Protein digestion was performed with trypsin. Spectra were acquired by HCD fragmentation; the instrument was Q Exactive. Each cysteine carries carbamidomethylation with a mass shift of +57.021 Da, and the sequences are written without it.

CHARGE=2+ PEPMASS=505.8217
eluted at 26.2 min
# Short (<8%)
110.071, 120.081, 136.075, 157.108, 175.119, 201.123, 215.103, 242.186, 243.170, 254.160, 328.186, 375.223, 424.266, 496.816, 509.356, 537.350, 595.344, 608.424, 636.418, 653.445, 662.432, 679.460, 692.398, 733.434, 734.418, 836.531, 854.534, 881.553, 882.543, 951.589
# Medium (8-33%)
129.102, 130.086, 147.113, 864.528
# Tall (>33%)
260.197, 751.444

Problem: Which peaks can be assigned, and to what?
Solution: 147.113 -> y1 +K; 260.197 -> y2 +L; 375.223 -> y3 +D; 854.534 -> y8; 254.160 -> b2 +RP; 424.266 -> b4 +GI; 537.350 -> b5 +I; 636.418 -> b6 +V; 751.444 -> b7 +D; 864.528 -> b8 +L; 129.102 -> y1-H2O; 130.086 -> y1-NH3; 242.186 -> y2-H2O; 243.170 -> y2-NH3; 733.434 -> b7-H2O; 734.418 -> b7-NH3; 509.356 -> a5; 608.424 -> a6; 836.531 -> a8; 496.816 -> prec-H2O^2+; 215.103 -> int VD; 328.186 -> int IVD; 595.344 -> int PGIIVD

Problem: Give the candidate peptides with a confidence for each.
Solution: RPGIIVDLK
ID confidence: 99%

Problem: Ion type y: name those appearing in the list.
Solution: y1, y2, y3 and y8.